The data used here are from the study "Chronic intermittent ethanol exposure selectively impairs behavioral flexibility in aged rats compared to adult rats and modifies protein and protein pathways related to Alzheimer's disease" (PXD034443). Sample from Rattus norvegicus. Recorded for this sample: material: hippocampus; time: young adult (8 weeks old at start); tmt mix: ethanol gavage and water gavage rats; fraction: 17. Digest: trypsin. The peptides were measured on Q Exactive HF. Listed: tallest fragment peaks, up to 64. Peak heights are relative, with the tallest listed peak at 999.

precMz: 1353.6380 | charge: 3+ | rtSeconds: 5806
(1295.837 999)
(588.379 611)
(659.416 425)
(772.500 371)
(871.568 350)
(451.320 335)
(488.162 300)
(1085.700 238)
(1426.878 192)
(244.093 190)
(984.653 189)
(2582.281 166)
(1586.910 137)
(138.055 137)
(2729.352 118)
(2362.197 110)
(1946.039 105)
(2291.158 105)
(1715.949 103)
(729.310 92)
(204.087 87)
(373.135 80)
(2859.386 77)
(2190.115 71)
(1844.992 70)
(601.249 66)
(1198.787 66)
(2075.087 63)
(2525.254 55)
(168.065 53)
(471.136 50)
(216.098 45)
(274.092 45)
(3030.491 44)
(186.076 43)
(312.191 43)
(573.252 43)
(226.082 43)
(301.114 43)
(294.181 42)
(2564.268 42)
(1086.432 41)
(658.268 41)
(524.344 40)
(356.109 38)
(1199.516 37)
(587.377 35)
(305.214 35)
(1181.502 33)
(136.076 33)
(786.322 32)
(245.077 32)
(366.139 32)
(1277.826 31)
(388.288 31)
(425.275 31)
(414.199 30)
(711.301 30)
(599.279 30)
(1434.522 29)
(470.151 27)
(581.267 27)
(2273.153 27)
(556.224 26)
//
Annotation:
  136.076 imm(Y)
  216.098 a2
  226.082 b2-H2O
  244.093 b2
  245.077 internal-ED
  294.181 internal-PLT-H2O
  301.114 internal-GDQ
  305.214 cleaved tag
  312.191 internal-PLT
  356.109 b3-NH3
  373.135 b3
  414.199 internal-DQGL
  425.275 internal-PLTI
  451.320 y1
  470.151 b4-H2O
  471.136 b4-NH3
  488.162 b4
  524.344 internal-PLTIV
  573.252 a5
  588.379 y2
  601.249 b5
  658.268 b6
  659.416 y3
  711.301 b7-H2O
  729.310 b7
  772.500 y4
  786.322 b8
  871.568 y5
  984.653 y6
  1085.700 y7
  1086.432 b11
  1181.502 b12-H2O
  1198.787 y8
  1199.516 b12
  1277.826 y9-H2O
  1295.837 y9
  1426.878 y10
  1586.910 y11
  1715.949 y12
  1844.992 y13
  1946.039 y14
  2075.087 y15
  2190.115 y16
  2273.153 y17-H2O
  2291.158 y17
  2362.197 y18
  2525.254 y19
  2564.268 y20-H2O
  2582.281 y20
  2729.352 y21
  3030.491 y24
Peptide: NEEDIGAGDQGLMFGYATDETEEC(cam)MPLTIVLAHK(tmtpro) 99%
Mods: carbamidomethylation on C24 and a TMTpro tag on K34
Formula: C168[13C]7H273N41[15N]2O61S3
Precursor error: +0.0 ppm
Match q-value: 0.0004
Measured neutral mass: 4057.892 Da